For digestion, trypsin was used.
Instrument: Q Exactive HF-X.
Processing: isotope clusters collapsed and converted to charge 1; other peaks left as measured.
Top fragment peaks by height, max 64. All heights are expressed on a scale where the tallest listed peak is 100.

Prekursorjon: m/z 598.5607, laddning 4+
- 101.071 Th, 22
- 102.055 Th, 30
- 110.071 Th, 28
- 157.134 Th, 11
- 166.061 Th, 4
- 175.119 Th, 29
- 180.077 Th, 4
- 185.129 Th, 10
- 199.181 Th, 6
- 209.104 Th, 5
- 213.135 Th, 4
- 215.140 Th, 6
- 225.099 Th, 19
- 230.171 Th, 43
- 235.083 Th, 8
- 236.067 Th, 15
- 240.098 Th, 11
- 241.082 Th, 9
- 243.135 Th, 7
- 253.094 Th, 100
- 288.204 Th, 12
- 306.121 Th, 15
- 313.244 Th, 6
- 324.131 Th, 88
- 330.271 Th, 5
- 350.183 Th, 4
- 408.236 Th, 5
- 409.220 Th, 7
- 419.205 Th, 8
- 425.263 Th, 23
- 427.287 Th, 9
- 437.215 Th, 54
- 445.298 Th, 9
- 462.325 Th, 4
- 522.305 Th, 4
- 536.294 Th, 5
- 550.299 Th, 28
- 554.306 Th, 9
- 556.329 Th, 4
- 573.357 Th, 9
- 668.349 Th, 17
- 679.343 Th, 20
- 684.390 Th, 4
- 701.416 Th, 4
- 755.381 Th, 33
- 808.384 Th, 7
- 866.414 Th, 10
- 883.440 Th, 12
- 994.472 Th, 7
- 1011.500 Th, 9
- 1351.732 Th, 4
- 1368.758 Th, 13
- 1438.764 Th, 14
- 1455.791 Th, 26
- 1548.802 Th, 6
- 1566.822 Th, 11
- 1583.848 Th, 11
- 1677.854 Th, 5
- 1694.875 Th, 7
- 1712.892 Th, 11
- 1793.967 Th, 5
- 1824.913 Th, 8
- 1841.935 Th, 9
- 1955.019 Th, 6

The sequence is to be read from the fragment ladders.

Precursor m/z 598.5607 at 4+ works out to 2390.214 Da neutral mass.

For the y series, read from the C-terminus and start from water plus a proton (19.018):
y1 175.119: +156.101 = R
y2 288.204: +113.085 = L/I
y3 425.263: +137.059 = H
y4 554.306: +129.043 = E
y5 668.349: +114.043 = N
y6 755.381: +87.032 = S
y7 883.440: +128.059 = Q
y8 1011.500: +128.060 = Q
y9 1368.758: +357.258 = K(+229.16)
y10 1455.791: +87.033 = S
y11 1583.848: +128.057 = Q
y12 1712.892: +129.044 = E
y13 1841.935: +129.043 = E
y14 1955.019: +113.084 = L/I
How far from the last y ion to MH+? 436.20 = a gap, not read here

Reading from the N-terminal end, the b series starts at a proton (1.007):
b2 253.094: +252.087 = maybe D + H; order not shown
b3 324.131: +71.037 = A
b4 437.215: +113.084 = L/I
b5 550.299: +113.084 = L/I
b6 679.343: +129.044 = E
b7 808.384: +129.041 = E

Result: [gap 252.087]ALLEEQSK(+229.16)QQSNEHLR, incomplete where a mass is shown. Mass does not tell L from I, so L stands for either.

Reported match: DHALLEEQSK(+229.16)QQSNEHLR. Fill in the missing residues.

The gap of 252.087 is DH, calculated 252.086.
Peptide mass: 2390.214 Da (calculated).

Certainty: 99%
Annotated peaks:
* 175.119 = y1+
* 288.204 = y2+
* 425.263 = y3+
* 213.135 = y3++
* 554.306 = y4+
* 668.349 = y5+
* 755.381 = y6+
* 883.440 = y7+
* 1011.500 = y8+
* 1368.758 = y9+
* 1455.791 = y10+
* 1583.848 = y11+
* 1712.892 = y12+
* 1841.935 = y13+
* 1955.019 = y14+
* 253.094 = b2+
* 324.131 = b3+
* 437.215 = b4+
* 550.299 = b5+
* 679.343 = b6+
* 808.384 = b7+
* 408.236 = y3-NH3+
* 536.294 = y4-H2O+
* 866.414 = y7-NH3+
* 994.472 = y8-NH3+
* 1351.732 = y9-NH3+
* 1438.764 = y10-NH3+
* 1566.822 = y11-NH3+
* 1694.875 = y12-H2O+
* 1824.913 = y13-NH3+
* 235.083 = b2-H2O+
* 306.121 = b3-H2O+
* 419.205 = b4-H2O+
* 225.099 = a2+
* 409.220 = a4+
* 522.305 = a5+
* 157.134 = internal-AL-CO
* 185.129 = internal-AL
* 209.104 = internal-HA
* 215.140 = internal-LE-CO
* 243.135 = internal-LE
* 427.287 = internal-SK(+229.16)-H2O
* 445.298 = internal-SK(+229.16)
* 573.357 = internal-QSK(+229.16)
* 701.416 = internal-QSK(+229.16)Q
* 101.071 = Q immonium
* 102.055 = E immonium
* 110.071 = H immonium
* 230.171 = cleaved tag